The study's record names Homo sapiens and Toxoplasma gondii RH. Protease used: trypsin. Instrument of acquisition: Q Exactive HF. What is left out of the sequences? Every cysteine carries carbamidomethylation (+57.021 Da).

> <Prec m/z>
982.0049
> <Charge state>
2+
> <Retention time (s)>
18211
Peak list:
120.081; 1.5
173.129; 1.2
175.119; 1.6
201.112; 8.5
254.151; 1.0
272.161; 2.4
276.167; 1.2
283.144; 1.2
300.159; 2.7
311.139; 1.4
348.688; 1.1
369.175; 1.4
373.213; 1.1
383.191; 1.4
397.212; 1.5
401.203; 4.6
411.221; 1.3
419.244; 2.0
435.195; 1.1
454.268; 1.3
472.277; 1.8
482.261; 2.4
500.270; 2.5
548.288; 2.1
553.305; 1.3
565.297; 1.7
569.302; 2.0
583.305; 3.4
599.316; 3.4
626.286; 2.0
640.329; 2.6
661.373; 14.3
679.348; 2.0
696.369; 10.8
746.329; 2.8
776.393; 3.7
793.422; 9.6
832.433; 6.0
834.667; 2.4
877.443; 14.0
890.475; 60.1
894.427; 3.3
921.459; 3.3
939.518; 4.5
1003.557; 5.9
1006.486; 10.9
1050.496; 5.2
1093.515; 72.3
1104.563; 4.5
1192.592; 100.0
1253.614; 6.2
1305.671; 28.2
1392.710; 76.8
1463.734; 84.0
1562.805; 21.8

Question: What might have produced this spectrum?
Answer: SLAEVASIVSETDIELMR
Confidence: 99%

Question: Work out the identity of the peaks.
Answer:
* 175.119 = y_1
* 419.244 = y_3
* 548.288 = y_4
* 661.373 = y_5
* 776.393 = y_6
* 877.443 = y_7
* 1006.486 = y_8
* 1093.515 = y_9
* 1192.592 = y_10
* 1305.671 = y_11
* 1392.710 = y_12
* 1463.734 = y_13
* 1562.805 = y_14
* 272.161 = b_3
* 401.203 = b_4
* 500.270 = b_5
* 254.151 = b_3-H2O
* 383.191 = b_4-H2O
* 482.261 = b_5-H2O
* 553.305 = b_6-H2O
* 640.329 = b_7-H2O
* 939.518 = b_10-H2O
* 173.129 = a_2
* 472.277 = a_5

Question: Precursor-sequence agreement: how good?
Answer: -1.4 ppm, based on a calculated m/z of 982.0063.

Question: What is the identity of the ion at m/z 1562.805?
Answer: m/z 1562.805 is identified as y_14, representing the last 14 residues (VASIVSETDIELMR), charge 1+.

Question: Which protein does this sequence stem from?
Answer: Putative vacuolar ATP synthase subunit d (BN1205_075430, A0A125YPI3, Toxoplasma gondii), residues 186 to 203.